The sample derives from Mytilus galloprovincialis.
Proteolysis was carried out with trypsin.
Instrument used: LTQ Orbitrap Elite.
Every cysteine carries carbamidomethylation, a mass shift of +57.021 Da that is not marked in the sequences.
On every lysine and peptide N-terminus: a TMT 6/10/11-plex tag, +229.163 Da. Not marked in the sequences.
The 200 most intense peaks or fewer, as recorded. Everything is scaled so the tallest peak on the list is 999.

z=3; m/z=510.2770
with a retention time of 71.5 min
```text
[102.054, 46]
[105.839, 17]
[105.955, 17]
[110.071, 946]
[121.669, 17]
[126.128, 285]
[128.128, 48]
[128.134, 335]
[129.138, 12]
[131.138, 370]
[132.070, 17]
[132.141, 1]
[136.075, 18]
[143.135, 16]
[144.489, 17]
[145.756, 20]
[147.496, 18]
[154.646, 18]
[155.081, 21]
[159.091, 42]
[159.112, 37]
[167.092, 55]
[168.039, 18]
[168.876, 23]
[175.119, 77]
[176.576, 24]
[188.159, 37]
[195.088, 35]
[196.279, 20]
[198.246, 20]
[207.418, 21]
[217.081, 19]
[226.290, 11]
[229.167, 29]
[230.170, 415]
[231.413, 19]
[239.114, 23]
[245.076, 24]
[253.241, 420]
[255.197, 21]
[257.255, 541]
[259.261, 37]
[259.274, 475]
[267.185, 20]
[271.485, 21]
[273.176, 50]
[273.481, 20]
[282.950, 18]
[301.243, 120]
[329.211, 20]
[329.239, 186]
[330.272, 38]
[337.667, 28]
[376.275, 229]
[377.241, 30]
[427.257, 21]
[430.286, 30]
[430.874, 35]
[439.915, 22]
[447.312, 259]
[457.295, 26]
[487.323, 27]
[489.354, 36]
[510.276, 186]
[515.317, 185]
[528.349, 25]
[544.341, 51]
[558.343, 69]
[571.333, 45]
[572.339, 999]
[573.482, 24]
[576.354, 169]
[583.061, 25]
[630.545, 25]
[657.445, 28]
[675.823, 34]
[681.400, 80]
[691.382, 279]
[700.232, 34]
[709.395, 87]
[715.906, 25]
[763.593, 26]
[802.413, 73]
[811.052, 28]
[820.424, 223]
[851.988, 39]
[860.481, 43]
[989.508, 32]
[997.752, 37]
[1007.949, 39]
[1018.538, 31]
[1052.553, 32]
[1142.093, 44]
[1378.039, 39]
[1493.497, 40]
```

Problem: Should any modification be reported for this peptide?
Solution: None.

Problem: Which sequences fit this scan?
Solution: VWGHEDEAK
Match confidence: high, 99%

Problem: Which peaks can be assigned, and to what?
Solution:
  102.054 Imm-E
  110.071 Imm-H
  126.128 reporter ion
  128.128 reporter ion
  128.134 reporter ion
  129.138 reporter ion
  131.138 reporter ion
  132.141 reporter ion 13C
  159.091 Imm-W
  167.092 internal-GH-28
  195.088 internal-GH
  217.081 internal-ED-28
  230.170 cleaved tag
  245.076 internal-ED
  301.243 a1
  329.239 b1
  376.275 y1
  430.286 y2-17
  447.312 y2
  487.323 a2
  510.276 precursor^3+
  515.317 b2
  544.341 a3
  558.343 y3-18
  572.339 b3
  576.354 y3
  681.400 a4
  691.382 y4
  709.395 b4
  802.413 y5-18
  820.424 y5

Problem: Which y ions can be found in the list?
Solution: y1, y2, y3, y4 and y5.

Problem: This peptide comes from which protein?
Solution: EF-hand domain-containing protein (MGAL_10B054062, A0A8B6EPJ8), residues 122 to 130.

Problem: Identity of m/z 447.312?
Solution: m/z: 447.312 | Ion: y2 | Description: the last 2 residues (AK), charge 1+